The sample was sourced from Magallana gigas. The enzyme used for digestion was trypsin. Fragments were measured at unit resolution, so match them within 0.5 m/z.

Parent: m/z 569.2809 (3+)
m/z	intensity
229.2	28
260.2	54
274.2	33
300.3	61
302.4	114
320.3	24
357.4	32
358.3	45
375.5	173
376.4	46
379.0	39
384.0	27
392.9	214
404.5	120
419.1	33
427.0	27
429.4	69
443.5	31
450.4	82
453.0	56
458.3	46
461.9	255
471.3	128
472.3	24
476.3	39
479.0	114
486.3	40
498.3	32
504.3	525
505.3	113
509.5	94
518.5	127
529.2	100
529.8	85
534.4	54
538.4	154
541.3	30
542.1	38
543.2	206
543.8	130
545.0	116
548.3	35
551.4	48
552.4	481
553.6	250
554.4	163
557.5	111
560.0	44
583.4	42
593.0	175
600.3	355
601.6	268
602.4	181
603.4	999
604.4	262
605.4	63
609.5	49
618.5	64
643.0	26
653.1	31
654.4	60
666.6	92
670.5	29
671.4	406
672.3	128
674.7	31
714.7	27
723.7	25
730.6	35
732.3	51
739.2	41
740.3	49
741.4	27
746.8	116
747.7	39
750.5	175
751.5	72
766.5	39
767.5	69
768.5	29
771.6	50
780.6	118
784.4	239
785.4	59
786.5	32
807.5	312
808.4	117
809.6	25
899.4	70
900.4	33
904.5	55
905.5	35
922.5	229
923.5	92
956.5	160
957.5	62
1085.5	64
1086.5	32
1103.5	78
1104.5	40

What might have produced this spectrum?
{"DNQLEALDGFVEDLK": "confident, 99%"}

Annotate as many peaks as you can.
m/z 603.4: y5
m/z 504.3: y4
m/z 552.4: b10++
m/z 671.4: b6
m/z 600.3: b5
m/z 807.5: y7
m/z 604.4: y5 13C
m/z 461.9: y8++
m/z 784.4: b7
m/z 922.5: y8
m/z 392.9: b7++
m/z 750.5: y6
m/z 593.0: b11-H2O++
m/z 956.5: b9
m/z 471.3: b4
m/z 672.3: b6 13C
m/z 518.5: y9++
m/z 404.5: y7++
m/z 780.6: b14++
m/z 808.4: y7 13C
m/z 479.0: b9++
m/z 302.4: y5++
m/z 505.3: y4 13C
m/z 509.5: y9-H2O++
m/z 923.5: y8 13C
m/z 450.4: b8++
m/z 1103.5: b10
m/z 751.5: y6 13C
m/z 899.4: b8
m/z 618.5: y11++
m/z 957.5: b9 13C
m/z 785.4: b7 13C
m/z 260.2: y2
m/z 1104.5: b10 13C
m/z 486.3: y4-H2O
m/z 900.4: b8 13C
m/z 472.3: b4 13C

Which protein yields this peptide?
Leucine-rich repeat-containing protein 23 (CGI_10025690, K1RCL9), residues 236 to 250 (not unique: other genes encoding it, 2).

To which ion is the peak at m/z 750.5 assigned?
That's y6 at m/z 750.5, in other words the last 6 residues (FVEDLK), charge 1+.